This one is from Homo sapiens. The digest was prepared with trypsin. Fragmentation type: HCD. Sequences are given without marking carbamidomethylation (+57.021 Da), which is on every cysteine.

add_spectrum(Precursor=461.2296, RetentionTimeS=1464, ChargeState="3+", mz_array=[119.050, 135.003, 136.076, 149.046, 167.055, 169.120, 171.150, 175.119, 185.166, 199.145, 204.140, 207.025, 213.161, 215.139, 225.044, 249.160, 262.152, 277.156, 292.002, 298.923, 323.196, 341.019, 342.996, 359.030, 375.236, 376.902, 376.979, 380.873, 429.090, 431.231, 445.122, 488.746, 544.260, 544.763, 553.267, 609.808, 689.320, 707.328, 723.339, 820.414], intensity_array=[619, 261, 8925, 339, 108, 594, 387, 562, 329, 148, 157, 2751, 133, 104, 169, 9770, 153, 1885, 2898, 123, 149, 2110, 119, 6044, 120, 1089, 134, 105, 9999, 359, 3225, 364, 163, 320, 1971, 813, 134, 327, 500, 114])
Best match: YLEDTDRNLSR
Est. probability: 0.99
PTMs: none | Molecular formula: C57H92N18O22 | Calculated mass: 1380.6634 Da | Mass error: +2.6 ppm | Intensity explained: 43% | From protein: Nuclear factor erythroid 2-related factor 3 (NFE2L3, Q9Y4A8)
Explained peaks:
136.08: immonium Y
175.12: y1
249.16: a2
262.15: y2
277.16: b2
323.20: y5++
375.24: y3
431.23: y7++
488.75: y8++
544.26: y9-H2O++
553.27: y9++
609.81: y10++